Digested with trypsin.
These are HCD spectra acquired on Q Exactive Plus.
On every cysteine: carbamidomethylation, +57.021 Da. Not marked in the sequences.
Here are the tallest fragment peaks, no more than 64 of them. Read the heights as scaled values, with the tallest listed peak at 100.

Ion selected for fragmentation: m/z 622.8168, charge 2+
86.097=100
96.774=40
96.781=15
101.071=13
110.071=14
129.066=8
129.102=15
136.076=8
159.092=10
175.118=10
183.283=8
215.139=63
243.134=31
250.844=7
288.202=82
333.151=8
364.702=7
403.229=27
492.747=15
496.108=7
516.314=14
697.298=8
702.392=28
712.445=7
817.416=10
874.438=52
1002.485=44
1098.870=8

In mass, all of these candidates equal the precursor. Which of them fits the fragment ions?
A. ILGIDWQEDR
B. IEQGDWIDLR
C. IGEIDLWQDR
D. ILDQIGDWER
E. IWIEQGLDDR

Choose B, IEQGDWIDLR.

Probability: 99%
Marked peaks:
| m/z | ion |
|---|---|
| 86.097 | L/I immonium |
| 101.071 | Q immonium |
| 159.092 | W immonium |
| 175.118 | y1 |
| 215.139 | a2 |
| 243.134 | b2 |
| 288.202 | y2 |
| 403.229 | y3 |
| 492.747 | y8-H2O++ |
| 516.314 | y4 |
| 702.392 | y5 |
| 817.416 | y6 |
| 874.438 | y7 |
| 1002.485 | y8 |